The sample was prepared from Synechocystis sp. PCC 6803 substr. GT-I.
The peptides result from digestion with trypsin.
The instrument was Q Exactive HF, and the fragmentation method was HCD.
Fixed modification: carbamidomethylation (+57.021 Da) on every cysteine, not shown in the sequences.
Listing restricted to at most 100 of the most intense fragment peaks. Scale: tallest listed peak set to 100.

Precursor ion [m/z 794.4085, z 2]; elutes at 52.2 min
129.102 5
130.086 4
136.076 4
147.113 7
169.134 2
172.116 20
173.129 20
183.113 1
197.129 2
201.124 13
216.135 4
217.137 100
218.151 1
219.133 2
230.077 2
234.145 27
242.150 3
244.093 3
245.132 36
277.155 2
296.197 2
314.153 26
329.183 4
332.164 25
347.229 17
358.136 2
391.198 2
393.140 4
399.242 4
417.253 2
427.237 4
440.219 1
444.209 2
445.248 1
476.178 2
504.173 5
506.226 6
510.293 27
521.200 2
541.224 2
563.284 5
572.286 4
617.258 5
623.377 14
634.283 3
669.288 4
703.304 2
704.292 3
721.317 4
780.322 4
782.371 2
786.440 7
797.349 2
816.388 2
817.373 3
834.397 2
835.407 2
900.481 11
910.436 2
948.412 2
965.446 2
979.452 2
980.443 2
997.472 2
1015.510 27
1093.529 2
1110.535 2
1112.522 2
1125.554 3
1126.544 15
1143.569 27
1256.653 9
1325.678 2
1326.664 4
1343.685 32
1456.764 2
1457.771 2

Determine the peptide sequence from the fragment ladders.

Given a precursor m/z of 794.4085 and a charge of 2+, the neutral mass equals 1586.802 Da.

y ladder, read from the C-terminal end, beginning with water plus a proton (19.018):
y1 147.113: +128.095 = K
y2 234.145: +87.032 = S
y3 347.229: +113.084 = L/I
y4 510.293: +163.064 = Y
y5 623.377: +113.084 = L/I
y6 786.440: +163.063 = Y
y7 900.481: +114.041 = N
y8 1015.510: +115.029 = D
y9 1143.569: +128.059 = Q
y10 1256.653: +113.084 = L/I
y11 1343.685: +87.032 = S
y12 1456.764: +113.079 = L/I
Between the last y ion and the whole peptide (MH+): 131.05 = M

Reading the b ions from the N-terminus, with a proton (1.007) as the start:
b2 245.132: +244.125 = maybe F + P, or L/I + M; order not shown
b3 332.164: +87.032 = S
b4 445.248: +113.084 = L/I
b? 965.446: +520.198 = a stretch of undetermined residues

The matched sequence, MLSLQDNYLYLSK, has a theoretical mass of 1586.801 Da. The masses do not tell L from I, so that choice is not read from the ladders.

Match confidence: confident
Peaks accounted for: 217.14 (a2) | 245.13 (b2) | 1343.69 (y11) | 510.29 (y4) | 1143.57 (y9) | 234.15 (y2) | 1015.51 (y8) | 314.15 (b3-H2O) | 332.16 (b3) | 173.13 (int. LS-CO) | 347.23 (y3) | 1126.54 (y9-NH3) | 623.38 (y5) | 201.12 (int. LS) | 900.48 (y7) | 1256.65 (y10) | 786.44 (y6) | 147.11 (y1) | 506.23 (int. DNYL) | 129.10 (y1-H2O) | 563.28 (y9-H2O(2+)) | 393.14 (int. DNY) | 427.24 (b4-H2O) | 1326.66 (y11-NH3) | 329.18 (int. SLQ) | 136.08 (imm Y) | 216.14 (y2-H2O) | 130.09 (y1-NH3) | 572.29 (y9(2+)) | 244.09 (int. QD) | 1125.55 (y9-H2O) | 242.15 (int. LQ) | 417.25 (a4) | 391.20 (int. NYL) | 1457.77 (y12 iso1) | 277.16 (int. YL) | 521.20 (int. QDNY) | 1325.68 (y11-H2O) | 358.14 (int. QDN) | 444.21 (int. SLQD) | 1456.76 (y12) | 965.45 (b8) | 230.08 (int. DN) | 948.41 (b8-NH3) | 183.11 (int. LS-H2O) | 440.22 (int. YLY) | 445.25 (b4)